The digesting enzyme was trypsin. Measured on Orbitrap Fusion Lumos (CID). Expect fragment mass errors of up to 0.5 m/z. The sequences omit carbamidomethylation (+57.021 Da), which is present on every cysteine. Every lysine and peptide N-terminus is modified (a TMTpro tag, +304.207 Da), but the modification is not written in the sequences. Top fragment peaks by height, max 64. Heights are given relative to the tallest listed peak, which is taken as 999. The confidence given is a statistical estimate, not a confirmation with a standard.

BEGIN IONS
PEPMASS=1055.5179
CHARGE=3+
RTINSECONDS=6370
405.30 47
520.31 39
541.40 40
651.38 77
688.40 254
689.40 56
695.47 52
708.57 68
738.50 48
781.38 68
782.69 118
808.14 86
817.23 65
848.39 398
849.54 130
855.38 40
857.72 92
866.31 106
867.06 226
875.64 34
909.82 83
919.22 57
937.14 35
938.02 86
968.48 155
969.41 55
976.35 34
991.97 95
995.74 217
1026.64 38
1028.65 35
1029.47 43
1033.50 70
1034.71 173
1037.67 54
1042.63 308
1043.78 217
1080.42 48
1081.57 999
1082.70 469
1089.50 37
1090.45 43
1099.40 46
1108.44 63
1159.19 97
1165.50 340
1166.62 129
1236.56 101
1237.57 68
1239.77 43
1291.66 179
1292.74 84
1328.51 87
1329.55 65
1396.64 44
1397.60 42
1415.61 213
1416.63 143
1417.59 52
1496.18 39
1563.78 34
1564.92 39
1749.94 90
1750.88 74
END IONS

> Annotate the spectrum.
405.30 = y3, 520.31 = y4, 688.40 = y6, 848.39 = y7, 1108.44 = y9, 1165.50 = y10, 1328.51 = y11, 1415.61 = y12, 1042.63 = y20++, 695.47 = b3, 855.38 = b4, 968.48 = b5, 1081.57 = b6, 1291.66 = b8, 1563.78 = b12, 782.69 = b12++, 1749.94 = b14, 875.64 = b14++, 919.22 = b15++, 1159.19 = b19++, 1033.50 = y20-H2O++, 991.97 = b16-H2O++ or b16-NH3++, 689.40 = y6 13C, 849.54 = y7 13C, 969.41 = b5 13C, 1082.70 = b6 13C, 1166.62 = y10 13C, 1292.74 = b8 13C, 1329.55 = y11 13C, 1416.63 = y12 13C, 1564.92 = b12 13C, 1750.88 = b14 13C

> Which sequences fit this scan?
YNLCIIPIGGGTSVSYGLM(ox)CPADETR
Estimated confidence: very strong
Other contenders: nothing close

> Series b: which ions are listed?
b3, b4, b5, b6, b8, b12, b14, b15 and b19.

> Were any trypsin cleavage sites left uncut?
Missed sites: 0.